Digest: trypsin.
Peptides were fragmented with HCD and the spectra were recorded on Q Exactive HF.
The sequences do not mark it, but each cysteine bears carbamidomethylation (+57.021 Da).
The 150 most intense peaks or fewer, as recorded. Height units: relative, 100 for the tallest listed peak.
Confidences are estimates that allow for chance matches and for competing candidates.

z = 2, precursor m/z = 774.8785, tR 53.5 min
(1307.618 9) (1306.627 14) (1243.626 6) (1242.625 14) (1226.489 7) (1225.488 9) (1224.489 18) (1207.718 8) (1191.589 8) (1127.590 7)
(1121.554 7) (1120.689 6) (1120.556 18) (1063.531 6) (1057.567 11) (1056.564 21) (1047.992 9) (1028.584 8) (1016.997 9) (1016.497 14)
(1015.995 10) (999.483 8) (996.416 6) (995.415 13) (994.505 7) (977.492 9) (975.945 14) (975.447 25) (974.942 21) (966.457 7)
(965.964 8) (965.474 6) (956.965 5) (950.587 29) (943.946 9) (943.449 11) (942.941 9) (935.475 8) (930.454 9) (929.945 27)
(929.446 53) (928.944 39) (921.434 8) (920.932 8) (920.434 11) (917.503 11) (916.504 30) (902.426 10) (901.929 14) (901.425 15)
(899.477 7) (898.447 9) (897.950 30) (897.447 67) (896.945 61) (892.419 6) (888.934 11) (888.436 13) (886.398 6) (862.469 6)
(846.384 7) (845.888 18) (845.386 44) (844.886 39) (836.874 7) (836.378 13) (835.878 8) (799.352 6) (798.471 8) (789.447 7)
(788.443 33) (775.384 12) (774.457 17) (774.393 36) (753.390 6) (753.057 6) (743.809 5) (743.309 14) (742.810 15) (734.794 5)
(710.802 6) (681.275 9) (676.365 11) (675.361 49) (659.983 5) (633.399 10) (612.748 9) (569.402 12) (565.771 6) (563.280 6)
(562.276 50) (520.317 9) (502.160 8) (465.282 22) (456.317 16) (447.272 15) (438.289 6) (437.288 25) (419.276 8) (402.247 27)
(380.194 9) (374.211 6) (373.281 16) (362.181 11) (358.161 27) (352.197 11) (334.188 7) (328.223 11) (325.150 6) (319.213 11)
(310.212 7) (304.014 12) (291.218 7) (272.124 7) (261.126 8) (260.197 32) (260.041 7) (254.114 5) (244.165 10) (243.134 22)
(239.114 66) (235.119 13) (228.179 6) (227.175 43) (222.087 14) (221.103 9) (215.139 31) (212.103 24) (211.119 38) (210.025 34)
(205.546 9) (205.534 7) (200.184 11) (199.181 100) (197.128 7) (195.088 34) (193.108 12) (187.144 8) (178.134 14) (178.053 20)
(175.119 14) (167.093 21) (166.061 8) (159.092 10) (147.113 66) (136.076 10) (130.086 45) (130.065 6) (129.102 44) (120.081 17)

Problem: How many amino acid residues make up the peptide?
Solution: It contains 14 residues.

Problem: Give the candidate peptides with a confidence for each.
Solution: IEDAGM(ox)QLLCGGLR, 0.99

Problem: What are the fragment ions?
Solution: 175.119 = y1, 215.139 = a2, 243.134 = b2, 358.161 = b3, 402.247 = y4, 562.276 = y5, 563.280 = y5 isotope, 675.361 = y6, 676.365 = y6 isotope, 788.443 = y7, 789.447 = y7 isotope, 899.477 = y8-NH3, 916.504 = y8, 917.503 = y8 isotope, 1056.564 = y10-CH4SO, 1057.567 = y10-CH4SO isotope, 1063.531 = y9, 1120.556 = y10, 1121.554 = y10 isotope, 1191.589 = y11, 1242.625 = y12-CH4SO, 1243.626 = y12-CH4SO isotope, 1306.627 = y12

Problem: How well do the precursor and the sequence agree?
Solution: The m/z calculates to 774.8791, so the error is -0.7 ppm.